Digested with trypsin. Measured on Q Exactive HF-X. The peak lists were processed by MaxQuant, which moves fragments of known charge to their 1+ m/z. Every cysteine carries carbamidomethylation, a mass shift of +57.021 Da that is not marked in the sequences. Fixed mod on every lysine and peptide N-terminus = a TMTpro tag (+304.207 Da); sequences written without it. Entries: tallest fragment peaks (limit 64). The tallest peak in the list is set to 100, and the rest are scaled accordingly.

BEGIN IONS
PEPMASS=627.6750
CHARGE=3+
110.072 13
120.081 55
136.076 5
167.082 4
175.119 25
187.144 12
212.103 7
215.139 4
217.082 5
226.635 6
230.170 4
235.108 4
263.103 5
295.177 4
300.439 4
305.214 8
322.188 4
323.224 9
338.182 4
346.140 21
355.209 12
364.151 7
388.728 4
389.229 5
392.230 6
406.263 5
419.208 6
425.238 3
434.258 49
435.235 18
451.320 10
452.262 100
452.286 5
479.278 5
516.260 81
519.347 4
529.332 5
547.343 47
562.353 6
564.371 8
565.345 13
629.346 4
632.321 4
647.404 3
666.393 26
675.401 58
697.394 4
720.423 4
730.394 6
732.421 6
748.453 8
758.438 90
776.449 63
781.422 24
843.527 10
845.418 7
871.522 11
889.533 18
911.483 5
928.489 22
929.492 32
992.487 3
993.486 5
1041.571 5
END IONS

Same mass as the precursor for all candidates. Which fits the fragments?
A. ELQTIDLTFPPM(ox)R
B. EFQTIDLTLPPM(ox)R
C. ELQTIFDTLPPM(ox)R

Answer: C
How many b and y ions match? 9 for A, 6 for B and 12 for C.

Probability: 99%
Matched peaks:
120.081 → imm F
175.119 → y1
187.144 → int(TI-CO)
215.139 → int(TI)
217.082 → int(DT)
235.108 → int(FD-CO)
263.103 → int(FD)
305.214 → cleaved tag
346.140 → int(FDT-H2O)
355.209 → y3-CH4SO
364.151 → int(FDT)
406.263 → a1
419.208 → y3
434.258 → b1
452.262 → y4-CH4SO
516.260 → y4
519.347 → a2
529.332 → b2-H2O
547.343 → b2
565.345 → y5-CH4SO
629.346 → y5
647.404 → a3
666.393 → y6-CH4SO
675.401 → b3
730.394 → y6
748.453 → a4
758.438 → b4-H2O
776.449 → b4
781.422 → y7-CH4SO
845.418 → y7
871.522 → b5-H2O
889.533 → b5
928.489 → y8-CH4SO
992.487 → y8
1041.571 → y9-CH4SO